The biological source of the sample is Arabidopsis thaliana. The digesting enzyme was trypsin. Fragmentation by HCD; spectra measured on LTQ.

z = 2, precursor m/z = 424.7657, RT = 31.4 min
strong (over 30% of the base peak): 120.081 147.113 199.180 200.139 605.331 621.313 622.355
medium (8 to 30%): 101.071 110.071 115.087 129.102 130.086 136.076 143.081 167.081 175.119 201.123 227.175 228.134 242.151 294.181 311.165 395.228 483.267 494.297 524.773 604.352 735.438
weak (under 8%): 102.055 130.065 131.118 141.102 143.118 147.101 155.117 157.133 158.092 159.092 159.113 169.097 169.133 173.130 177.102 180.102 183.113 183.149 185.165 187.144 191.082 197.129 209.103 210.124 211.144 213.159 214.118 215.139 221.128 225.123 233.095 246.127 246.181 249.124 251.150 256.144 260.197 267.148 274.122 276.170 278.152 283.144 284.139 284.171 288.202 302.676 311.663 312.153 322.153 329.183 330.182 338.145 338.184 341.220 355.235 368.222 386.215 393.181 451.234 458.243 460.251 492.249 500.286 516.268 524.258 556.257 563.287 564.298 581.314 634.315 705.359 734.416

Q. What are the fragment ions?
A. 199.180 [a(2)], 200.139 [int. QV-CO], 120.081 [immonium F], 622.355 [y(5)], 605.331 [y(5)-NH3], 147.113 [y(1)], 735.438 [y(6)], 129.102 [y(1)-H2O], 395.228 [y(3)], 294.181 [y(2)], 227.175 [b(2)], 494.297 [y(4)], 201.123 [int. VT], 228.134 [int. QV], 101.071 [immonium Q], 130.086 [y(1)-NH3], 242.151 [int. LQ], 302.676 [y(5)-H2O^2], 183.113 [int. VT-H2O], 173.130 [int. VT-CO], 329.183 [int. QVT], 221.128 [int. TF-CO], 276.170 [y(2)-H2O], 355.235 [b(3)], 249.124 [int. TF], 341.220 [int. LQV], 368.222 [y(6)^2]

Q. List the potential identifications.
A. {"LLQVTFK": "confident, 99%"}